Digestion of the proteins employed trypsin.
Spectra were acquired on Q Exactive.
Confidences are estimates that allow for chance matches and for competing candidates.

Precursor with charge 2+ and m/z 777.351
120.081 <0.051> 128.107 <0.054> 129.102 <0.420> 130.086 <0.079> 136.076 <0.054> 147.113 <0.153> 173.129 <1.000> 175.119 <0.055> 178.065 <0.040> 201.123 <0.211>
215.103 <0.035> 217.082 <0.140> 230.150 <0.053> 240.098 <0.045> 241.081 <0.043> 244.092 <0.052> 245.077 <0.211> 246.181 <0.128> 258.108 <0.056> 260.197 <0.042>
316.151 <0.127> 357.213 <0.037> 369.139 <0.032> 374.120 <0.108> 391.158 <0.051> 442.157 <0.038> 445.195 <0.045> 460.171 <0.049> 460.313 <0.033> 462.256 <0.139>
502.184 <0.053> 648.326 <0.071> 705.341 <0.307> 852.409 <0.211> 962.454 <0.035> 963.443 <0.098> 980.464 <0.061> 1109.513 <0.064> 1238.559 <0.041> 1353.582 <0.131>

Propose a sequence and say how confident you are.
TVDEEQFGGESEVK
Match confidence: 99%

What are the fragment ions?
a2 (173.129) | y1-18 (129.102) | y7 (705.341) | int. DE (245.077) | y8 (852.409) | b2 (201.123) | y1 (147.113) | int. ES (217.082) | y4 (462.256) | y12 (1353.582) | y2 (246.181) | b3 (316.151) | int. DEE (374.120) | y9-17 (963.443) | y1-17 (130.086) | y6 (648.326) | y10 (1109.513) | y9 (980.464) | int. EQ (258.108) | int. GGE (244.092) | imm F (120.081) | int. FGGE (391.158) | int. EQ-18 (240.098) | b4 (445.195) | y11 (1238.559) | y3-18 (357.213) | y9-18 (962.454) | int. VD (215.103)

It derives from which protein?
Uncharacterized protein (TDE_2221, Q73KJ7), residues 139 to 152.

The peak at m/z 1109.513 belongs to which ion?
The peak at m/z 1109.513 is the ion y10, which here means the last 10 residues (EQFGGESEVK), charge 1+.